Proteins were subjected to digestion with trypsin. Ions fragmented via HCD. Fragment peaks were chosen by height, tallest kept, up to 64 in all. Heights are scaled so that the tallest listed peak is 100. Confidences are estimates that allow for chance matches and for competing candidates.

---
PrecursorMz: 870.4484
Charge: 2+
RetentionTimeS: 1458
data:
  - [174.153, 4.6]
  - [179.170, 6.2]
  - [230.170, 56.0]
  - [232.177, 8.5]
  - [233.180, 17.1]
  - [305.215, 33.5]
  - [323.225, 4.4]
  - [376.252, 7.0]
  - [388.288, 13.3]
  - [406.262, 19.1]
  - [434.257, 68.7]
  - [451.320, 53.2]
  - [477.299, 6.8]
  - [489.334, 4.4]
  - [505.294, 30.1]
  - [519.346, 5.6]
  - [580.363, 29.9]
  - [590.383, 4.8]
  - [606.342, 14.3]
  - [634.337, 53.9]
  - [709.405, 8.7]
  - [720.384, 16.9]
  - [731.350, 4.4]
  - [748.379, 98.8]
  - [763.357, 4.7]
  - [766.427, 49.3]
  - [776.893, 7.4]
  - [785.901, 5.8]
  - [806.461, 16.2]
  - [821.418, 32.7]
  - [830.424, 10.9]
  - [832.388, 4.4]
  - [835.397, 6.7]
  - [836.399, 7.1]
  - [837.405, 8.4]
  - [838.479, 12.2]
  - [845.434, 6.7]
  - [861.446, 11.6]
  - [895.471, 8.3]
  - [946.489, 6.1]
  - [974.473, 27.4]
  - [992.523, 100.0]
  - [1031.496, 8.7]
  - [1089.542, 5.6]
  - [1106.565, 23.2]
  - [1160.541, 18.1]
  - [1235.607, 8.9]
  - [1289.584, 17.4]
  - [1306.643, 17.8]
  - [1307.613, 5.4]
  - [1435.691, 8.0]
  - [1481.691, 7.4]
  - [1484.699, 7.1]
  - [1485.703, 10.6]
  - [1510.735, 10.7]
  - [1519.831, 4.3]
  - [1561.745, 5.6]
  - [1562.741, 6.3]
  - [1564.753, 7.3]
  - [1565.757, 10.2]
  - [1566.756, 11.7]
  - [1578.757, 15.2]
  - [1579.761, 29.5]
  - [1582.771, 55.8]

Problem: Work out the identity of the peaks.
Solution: y1 +K[+304.2071] 451.320, y2 +E 580.363, y3 +E 709.405, y4 +G 766.427, y5 +E 895.471, y6 +P 992.523, y7 +N 1106.565, y8 +E 1235.607, y9 +A 1306.643, b1 +[+304.2071]-E 434.257, b2 +A 505.294, b3 +E 634.337, b4 +N 748.379, b5 +P 845.434, b6 +E 974.473, b7 +G 1031.496, b8 +E 1160.541, b9 +E 1289.584, y7-NH3 1089.542, b4-NH3 731.350, a1 406.262, a2 477.299, a3 606.342, a4 720.384, p-H2O²⁺ 861.446, tag ion 305.215

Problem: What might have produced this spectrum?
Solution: [+304.2071]-EAENPEGEEK[+304.2071]
Assignment confidence: confident, 99%
Also possible: -

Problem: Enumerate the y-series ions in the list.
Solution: y1, y2, y3, y4, y5, y6, y7, y8 and y9.

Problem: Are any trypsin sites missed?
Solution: Count: 0.